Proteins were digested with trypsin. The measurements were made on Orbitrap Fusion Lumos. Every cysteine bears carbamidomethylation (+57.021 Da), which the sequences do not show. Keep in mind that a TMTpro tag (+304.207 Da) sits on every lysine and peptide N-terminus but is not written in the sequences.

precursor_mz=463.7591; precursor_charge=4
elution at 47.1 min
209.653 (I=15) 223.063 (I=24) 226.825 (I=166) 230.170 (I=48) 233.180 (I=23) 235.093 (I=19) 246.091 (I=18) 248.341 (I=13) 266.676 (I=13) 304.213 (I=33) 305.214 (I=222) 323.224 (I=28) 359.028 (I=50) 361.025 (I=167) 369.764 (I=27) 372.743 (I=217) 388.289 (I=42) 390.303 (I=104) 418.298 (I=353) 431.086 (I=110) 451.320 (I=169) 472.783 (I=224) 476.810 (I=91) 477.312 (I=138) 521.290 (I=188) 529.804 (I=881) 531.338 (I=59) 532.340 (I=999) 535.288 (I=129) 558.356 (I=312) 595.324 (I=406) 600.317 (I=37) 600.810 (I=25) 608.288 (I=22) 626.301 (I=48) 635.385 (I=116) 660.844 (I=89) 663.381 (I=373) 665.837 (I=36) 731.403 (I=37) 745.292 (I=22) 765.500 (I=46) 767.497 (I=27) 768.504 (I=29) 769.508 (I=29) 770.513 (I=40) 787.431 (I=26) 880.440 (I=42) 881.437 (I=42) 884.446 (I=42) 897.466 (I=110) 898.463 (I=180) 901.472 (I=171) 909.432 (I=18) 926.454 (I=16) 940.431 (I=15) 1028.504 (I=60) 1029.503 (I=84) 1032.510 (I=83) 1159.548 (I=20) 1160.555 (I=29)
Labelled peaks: {"451.320": "y1 +K", "304.213": "y2++ +R", "372.743": "y3++ +H", "472.783": "y5++ +AE", "529.804": "y6++ +N", "595.324": "y7++ +M", "660.844": "y8++ +M", "418.298": "b1 +L", "532.340": "b2 +N", "663.381": "b3 +M", "521.290": "y6-NH3++", "390.303": "a1", "635.385": "a3", "246.091": "int NM", "305.214": "cleaved tag"}
Proposed peptides:
* LNMMNAEHRK (prob. 99%)
Formula: C66[13C]14H136N20[15N]4O21S2
Monoisotopic mass: 1851.0104 Da
Precursor mass error: -1.7 ppm
Matched intensity: 61%
Backbone bonds with an ion: 8 of 9
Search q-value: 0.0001
Order taken from the database: A6-E7